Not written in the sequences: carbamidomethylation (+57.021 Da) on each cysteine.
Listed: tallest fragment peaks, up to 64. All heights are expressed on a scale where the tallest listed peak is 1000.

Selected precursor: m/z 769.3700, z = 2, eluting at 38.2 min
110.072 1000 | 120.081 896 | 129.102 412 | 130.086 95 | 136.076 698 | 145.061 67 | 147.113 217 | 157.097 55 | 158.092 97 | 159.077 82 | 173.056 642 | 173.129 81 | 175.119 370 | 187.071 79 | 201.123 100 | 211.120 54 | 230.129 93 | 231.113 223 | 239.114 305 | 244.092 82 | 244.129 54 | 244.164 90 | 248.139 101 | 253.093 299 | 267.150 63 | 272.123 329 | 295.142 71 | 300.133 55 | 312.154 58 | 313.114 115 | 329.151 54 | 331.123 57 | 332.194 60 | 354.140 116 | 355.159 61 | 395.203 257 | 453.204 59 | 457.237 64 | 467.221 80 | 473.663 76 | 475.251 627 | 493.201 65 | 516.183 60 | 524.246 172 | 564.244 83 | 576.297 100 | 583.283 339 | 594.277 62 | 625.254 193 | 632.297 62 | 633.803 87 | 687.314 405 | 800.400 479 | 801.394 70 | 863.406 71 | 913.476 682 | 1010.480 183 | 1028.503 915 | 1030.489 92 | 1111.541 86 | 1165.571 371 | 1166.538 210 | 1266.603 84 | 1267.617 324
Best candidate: (carb)-EVTHDLLYEGYR
Probability: 0.99
Runners-up: nothing close
Calculated mass: 1536.7209 Da | Matched intensity: 64% | Bonds covered: 10 of 11
Fragment assignments: 175.119 (y1) | 395.203 (y3) | 524.246 (y4) | 687.314 (y5) | 800.400 (y6) | 913.476 (y7) | 457.237 (y7 2+) | 1028.503 (y8) | 1165.571 (y9) | 583.283 (y9 2+) | 1266.603 (y10) | 633.803 (y10 2+) | 173.056 (b1) | 272.123 (b2) | 625.254 (b5) | 158.092 (y1-NH3) | 1010.480 (y8-H2O) | 355.159 (b3-H2O) | 145.061 (a1) | 244.129 (a2) | 159.077 (internal EG-CO) | 173.129 (internal VT-CO) | 187.071 (internal EG) | 201.123 (internal VT) | 211.120 (internal TH-CO) | 239.114 (internal TH) | 253.093 (internal HD) | 354.140 (internal THD) | 467.221 (internal THDL) | 110.072 (imm H) | 136.076 (imm Y)

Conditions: Organism(s): Homo sapiens. Pilot study comparing proteomics quantification strategies (label-free, tandem mass tag labelling and data-independent acquisition) on lung squamous cell carcinomas and adjacent lung tissues. This dataset is the label-free arm: four tumour and four adjacent non-tumour tissue samples, each split into 12 basic reversed-phase fractions and injected in duplicate. The sample: material: lung tissue; clinical group: adjacent non-tumor lung; method: label-free LC-MS/MS, Q Exactive, basic reversed-phase fractionation; fraction: bRPLC fraction 07. Digestion: trypsin. Fragmentation | HCD.